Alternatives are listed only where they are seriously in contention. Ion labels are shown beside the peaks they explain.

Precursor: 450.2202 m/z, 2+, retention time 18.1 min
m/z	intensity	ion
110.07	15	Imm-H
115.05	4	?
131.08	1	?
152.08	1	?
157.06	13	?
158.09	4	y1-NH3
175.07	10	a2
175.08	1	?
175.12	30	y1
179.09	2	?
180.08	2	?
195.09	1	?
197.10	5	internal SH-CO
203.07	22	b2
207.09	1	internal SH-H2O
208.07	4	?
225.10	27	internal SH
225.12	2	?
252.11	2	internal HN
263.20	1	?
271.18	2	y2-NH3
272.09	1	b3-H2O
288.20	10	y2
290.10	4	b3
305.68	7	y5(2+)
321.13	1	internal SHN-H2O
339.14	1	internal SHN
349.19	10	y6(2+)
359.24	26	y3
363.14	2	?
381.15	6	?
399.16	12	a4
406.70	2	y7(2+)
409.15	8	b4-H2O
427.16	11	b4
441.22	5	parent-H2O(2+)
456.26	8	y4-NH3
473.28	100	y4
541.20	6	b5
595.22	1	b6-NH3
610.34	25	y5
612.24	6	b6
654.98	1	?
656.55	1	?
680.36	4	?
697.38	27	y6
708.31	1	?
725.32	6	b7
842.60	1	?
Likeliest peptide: SDSHNALR (almost certain)
Mods: none
Molecular formula: C35H58N14O14
Mass error: +0.2 ppm
Explained intensity: 89%
Source protein: Nuclear pore membrane glycoprotein 210 (NUP210, Q8TEM1)
Position in protein: 171-178
Taxon: Homo sapiens
Measured neutral mass: 898.426 Da

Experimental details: Organism(s): Homo sapiens. Spectra were acquired by HCD fragmentation.